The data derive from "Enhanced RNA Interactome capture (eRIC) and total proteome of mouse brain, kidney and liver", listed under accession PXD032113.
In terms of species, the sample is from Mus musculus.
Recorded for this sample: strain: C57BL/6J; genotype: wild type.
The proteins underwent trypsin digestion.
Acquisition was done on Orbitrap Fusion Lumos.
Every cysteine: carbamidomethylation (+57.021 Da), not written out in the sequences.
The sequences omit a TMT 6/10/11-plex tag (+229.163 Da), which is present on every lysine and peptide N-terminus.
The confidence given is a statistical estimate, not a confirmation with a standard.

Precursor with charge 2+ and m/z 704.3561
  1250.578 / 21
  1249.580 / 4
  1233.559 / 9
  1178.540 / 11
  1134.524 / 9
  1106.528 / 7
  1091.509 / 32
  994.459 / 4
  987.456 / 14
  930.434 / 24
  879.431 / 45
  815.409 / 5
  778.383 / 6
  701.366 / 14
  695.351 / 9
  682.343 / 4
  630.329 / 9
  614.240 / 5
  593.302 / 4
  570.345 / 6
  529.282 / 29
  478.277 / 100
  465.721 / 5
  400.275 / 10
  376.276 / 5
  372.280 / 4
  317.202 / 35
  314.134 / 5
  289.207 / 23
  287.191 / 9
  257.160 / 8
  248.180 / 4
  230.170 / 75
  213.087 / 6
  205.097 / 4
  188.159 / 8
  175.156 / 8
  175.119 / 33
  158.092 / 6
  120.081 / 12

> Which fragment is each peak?
mz,ion
120.081,imm F
158.092,y1-NH3
175.119,y1
205.097,int(GF)
213.087,int(PD)
230.170,intact tag
257.160,y2-NH3
289.207,a1
314.134,int(PDT)
317.202,b1
478.277,y4
529.282,b3
593.302,y5
614.240,int(PDTAND)
630.329,b4
695.351,p-H2O++
701.366,b5
778.383,y7
815.409,b6
879.431,y8
930.434,b7
987.456,b8
994.459,y9
1091.509,y10
1106.528,a9
1134.524,b9

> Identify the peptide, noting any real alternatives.
* SPDTANDGFVR, probability 0.99

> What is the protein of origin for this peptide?
Heterogeneous nuclear ribonucleoprotein H (Hnrnph1, O35737), residues 104 to 114; it is shared, with other genes numbering 1.

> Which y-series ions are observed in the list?
y1, y4, y5, y7, y8, y9 and y10.

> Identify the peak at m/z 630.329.
m/z 630.329 represents b4, namely the first 4 residues (SPDT), charge 1+.

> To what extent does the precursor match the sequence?
The m/z calculates to 704.3569, so the error is -1.2 ppm.